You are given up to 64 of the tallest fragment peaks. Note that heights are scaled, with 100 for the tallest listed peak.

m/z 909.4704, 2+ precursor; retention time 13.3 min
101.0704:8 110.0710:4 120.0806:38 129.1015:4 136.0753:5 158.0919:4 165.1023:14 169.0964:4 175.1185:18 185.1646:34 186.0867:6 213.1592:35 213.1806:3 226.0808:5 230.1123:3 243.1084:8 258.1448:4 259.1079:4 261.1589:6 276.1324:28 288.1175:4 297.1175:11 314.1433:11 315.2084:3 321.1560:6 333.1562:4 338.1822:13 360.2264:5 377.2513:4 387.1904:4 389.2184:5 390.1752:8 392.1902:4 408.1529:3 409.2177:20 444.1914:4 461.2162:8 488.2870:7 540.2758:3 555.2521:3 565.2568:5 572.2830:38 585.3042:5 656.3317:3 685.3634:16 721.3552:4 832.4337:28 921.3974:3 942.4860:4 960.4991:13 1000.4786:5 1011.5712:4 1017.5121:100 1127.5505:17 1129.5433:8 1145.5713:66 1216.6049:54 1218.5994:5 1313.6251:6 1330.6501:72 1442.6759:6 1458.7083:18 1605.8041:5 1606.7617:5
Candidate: VLFQNAQGQFLYAYR - confident
Mods: none
Theoretical neutral mass: 1816.9261 Da
Share of listed intensity explained: 83%
Bonds covered: 13 of 14
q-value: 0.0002
Observed mass: 1816.926 Da
Ions assigned:
y8+ 1017.5121
y11+ 1330.6501
y9+ 1145.5713
y10+ 1216.6049
imm F 120.0806
y4+ 572.2830
b2+ 213.1592
a2+ 185.1646
y6+ 832.4337
FQ internal 276.1324
y3+ 409.2177
y1+ 175.1185
y12+ 1458.7083
y5+ 685.3634
y7+ 960.4991
y2+ 338.1822
QNA internal 314.1433
imm Q 101.0704
FQNA internal 461.2162
QN internal 243.1084
FQN internal 390.1752
b4+ 488.2870
NA internal 186.0867
LF internal 261.1589
y2-NH3+ 321.1560
y11-NH3+ 1313.6251
imm Y 136.0753
y8-NH3+ 1000.4786
b5-NH3+ 585.3042
LFQ internal 389.2184
b3+ 360.2264
y3-NH3+ 392.1902
y1-NH3+ 158.0919
GQF internal 333.1562
y4-NH3+ 555.2521
b6-NH3+ 656.3317

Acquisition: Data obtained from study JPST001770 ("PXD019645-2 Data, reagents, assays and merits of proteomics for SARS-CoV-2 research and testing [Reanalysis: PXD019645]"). Enzyme used for proteolysis: trypsin. Instrument: Orbitrap Fusion Lumos.